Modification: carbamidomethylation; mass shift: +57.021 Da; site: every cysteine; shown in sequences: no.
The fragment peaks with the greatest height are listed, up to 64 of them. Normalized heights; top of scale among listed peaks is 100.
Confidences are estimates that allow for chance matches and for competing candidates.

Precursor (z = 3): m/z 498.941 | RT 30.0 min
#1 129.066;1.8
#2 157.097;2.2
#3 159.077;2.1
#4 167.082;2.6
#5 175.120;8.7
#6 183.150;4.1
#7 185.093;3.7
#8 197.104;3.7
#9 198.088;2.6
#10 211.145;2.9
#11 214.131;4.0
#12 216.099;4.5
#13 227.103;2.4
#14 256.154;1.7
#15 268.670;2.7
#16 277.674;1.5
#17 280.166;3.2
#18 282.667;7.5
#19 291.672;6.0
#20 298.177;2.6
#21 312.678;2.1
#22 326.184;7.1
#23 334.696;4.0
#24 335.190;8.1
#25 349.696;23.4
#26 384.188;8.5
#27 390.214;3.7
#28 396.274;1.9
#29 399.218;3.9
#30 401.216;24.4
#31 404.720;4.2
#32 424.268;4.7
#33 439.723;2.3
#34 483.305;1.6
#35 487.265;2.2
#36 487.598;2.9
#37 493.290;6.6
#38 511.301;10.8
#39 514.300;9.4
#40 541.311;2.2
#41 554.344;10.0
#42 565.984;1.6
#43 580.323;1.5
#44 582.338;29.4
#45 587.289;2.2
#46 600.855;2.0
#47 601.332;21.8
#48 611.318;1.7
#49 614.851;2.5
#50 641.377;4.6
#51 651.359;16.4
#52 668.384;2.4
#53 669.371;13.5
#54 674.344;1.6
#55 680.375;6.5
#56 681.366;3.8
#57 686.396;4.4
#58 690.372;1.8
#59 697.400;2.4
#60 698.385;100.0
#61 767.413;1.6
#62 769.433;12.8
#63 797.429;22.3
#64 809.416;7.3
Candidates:
  GRPLSASQPSLPQ[+0.9840]R (0.99)
PTMs: deamidation on Q13
Chemical formula: C63H107N21O21
Calculated mass: 1493.7950 Da
Bonds covered: 10 of 13
Protein's organism: Homo sapiens
Order taken from the database: G1-R2, P3-L4, P12-Q13
Explained peaks:
#1 129.066;1.8 (unknown)
#2 157.097;2.2 (PS-CO internal)
#3 159.077;2.1 (SA internal)
#4 167.082;2.6 (PS-H2O internal)
#5 175.120;8.7 (y1)
#6 183.150;4.1 (PL-CO internal)
#7 185.093;3.7 (PS internal)
#8 197.104;3.7 (b2-NH3)
#9 198.088;2.6 (SQ-H2O internal)
#10 211.145;2.9 (PL internal)
#11 214.131;4.0 (b2)
#12 216.099;4.5 (SQ internal)
#13 227.103;2.4 (PQ[+0.9840] internal)
#14 256.154;1.7 (b5 2+)
#15 268.670;2.7 (unknown)
#16 277.674;1.5 (unknown)
#17 280.166;3.2 (PLS-H2O internal)
#18 282.667;7.5 (b6-H2O 2+)
#19 291.672;6.0 (b6 2+)
#20 298.177;2.6 (PLS internal)
#21 312.678;2.1 (unknown)
#22 326.184;7.1 (b7-H2O 2+)
#23 334.696;4.0 (unknown)
#24 335.190;8.1 (b7 2+)
#25 349.696;23.4 (y6 2+)
#26 384.188;8.5 (y3-NH3)
#27 390.214;3.7 (b8-H2O 2+)
#28 396.274;1.9 (a4)
#29 399.218;3.9 (b8 2+)
#30 401.216;24.4 (y3)
#31 404.720;4.2 (y7-H2O 2+)
#32 424.268;4.7 (b4)
#33 439.723;2.3 (unknown)
#34 483.305;1.6 (a5)
#35 487.265;2.2 (unknown)
#36 487.598;2.9 (unknown)
#37 493.290;6.6 (b5-H2O)
#38 511.301;10.8 (b5)
#39 514.300;9.4 (y4)
#40 541.311;2.2 (unknown)
#41 554.344;10.0 (a6)
#42 565.984;1.6 (unknown)
#43 580.323;1.5 (unknown)
#44 582.338;29.4 (b6)
#45 587.289;2.2 (unknown)
#46 600.855;2.0 (unknown)
#47 601.332;21.8 (y5)
#48 611.318;1.7 (unknown)
#49 614.851;2.5 (unknown)
#50 641.377;4.6 (a7)
#51 651.359;16.4 (b7-H2O)
#52 668.384;2.4 (unknown)
#53 669.371;13.5 (b7)
#54 674.344;1.6 (unknown)
#55 680.375;6.5 (y6-H2O)
#56 681.366;3.8 (unknown)
#57 686.396;4.4 (unknown)
#58 690.372;1.8 (unknown)
#59 697.400;2.4 (unknown)
#60 698.385;100.0 (y6)
#61 767.413;1.6 (unknown)
#62 769.433;12.8 (a8)
#63 797.429;22.3 (b8)
#64 809.416;7.3 (y7-NH3)

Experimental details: Species sampled: Homo sapiens. The proteins were cleaved with trypsin. Fragmentation was done with HCD.